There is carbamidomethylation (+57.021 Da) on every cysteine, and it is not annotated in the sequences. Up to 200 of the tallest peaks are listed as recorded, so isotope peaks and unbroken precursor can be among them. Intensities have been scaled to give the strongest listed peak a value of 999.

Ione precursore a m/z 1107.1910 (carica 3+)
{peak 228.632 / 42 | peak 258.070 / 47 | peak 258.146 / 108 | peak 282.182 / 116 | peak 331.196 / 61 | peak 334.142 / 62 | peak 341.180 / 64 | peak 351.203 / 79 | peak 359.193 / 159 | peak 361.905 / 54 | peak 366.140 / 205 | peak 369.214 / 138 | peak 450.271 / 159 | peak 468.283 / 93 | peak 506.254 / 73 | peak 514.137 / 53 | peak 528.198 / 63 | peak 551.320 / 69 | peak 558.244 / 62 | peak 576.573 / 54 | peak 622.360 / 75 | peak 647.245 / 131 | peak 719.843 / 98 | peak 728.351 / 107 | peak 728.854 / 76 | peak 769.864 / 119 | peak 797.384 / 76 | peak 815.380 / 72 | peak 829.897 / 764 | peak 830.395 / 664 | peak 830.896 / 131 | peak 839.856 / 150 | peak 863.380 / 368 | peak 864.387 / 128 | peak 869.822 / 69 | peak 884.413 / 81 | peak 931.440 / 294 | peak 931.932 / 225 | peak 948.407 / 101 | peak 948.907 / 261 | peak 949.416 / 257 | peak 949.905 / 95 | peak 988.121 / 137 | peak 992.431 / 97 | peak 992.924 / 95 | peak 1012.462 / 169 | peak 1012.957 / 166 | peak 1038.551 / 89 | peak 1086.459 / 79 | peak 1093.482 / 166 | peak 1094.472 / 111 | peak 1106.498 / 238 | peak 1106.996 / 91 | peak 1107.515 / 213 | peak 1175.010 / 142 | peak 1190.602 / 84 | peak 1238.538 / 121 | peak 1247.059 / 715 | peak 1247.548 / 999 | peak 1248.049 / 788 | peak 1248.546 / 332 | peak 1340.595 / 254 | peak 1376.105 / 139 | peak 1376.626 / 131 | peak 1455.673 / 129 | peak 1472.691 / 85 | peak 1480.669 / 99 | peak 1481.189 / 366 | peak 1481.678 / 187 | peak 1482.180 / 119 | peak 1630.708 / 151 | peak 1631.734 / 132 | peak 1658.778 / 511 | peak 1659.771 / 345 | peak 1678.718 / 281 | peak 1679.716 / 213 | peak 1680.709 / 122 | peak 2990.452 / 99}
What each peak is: no ion series assigned
Candidate peptides: not identified

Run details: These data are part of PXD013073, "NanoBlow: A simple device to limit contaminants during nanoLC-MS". In terms of species, the sample is from Mus musculus. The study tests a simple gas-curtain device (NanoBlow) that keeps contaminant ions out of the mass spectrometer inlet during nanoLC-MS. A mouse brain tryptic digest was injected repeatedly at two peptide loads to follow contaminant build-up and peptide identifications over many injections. Experimental condition: material: brain tryptic digest; dose: 100 ng peptide injected. Peptides were generated by digestion with trypsin. Instrument: Q Exactive (fragmentation by HCD).